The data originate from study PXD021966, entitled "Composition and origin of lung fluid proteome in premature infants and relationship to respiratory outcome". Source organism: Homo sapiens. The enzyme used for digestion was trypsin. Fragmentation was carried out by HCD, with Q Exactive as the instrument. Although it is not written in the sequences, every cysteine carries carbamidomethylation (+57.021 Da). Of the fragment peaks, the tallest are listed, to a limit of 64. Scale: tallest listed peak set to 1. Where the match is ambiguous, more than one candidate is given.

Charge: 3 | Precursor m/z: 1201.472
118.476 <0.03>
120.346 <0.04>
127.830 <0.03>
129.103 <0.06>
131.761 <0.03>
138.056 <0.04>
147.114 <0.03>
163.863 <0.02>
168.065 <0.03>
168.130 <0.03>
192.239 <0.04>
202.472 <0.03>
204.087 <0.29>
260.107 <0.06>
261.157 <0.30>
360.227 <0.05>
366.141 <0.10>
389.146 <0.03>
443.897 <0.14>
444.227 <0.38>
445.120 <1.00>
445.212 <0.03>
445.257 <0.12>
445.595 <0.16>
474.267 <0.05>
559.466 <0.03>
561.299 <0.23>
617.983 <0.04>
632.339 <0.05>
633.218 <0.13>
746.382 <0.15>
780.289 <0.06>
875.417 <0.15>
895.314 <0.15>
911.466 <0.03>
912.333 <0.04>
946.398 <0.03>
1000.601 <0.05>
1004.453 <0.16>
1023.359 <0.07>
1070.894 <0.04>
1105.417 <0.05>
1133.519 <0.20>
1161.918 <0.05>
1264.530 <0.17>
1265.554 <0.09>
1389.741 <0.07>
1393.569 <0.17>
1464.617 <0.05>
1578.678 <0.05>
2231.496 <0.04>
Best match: MQEDEFDQGNQEQEDNSNAEMEEENASNVNK
Confidence: confident
Next best: none
Theoretical neutral mass: 3601.3965 Da
Explained intensity: 43%
Bonds covered: 20 of 30
Organism: Homo sapiens
Order not fixed by the main ion series: M1-Q2, D4-E5, G9-S17
Explained peaks:
m/z 147.11: y1
m/z 261.16: y2
m/z 360.23: y3
m/z 474.27: y4
m/z 561.30: y5
m/z 632.34: y6
m/z 746.38: y7
m/z 875.42: y8
m/z 1004.45: y9
m/z 1133.52: y10
m/z 1264.53: y11
m/z 1393.57: y12
m/z 1464.62: y13
m/z 1578.68: y14
m/z 260.11: b2
m/z 389.15: b3
m/z 633.22: b5
m/z 780.29: b6
m/z 895.31: b7
m/z 1023.36: b8
m/z 129.10: y1-H2O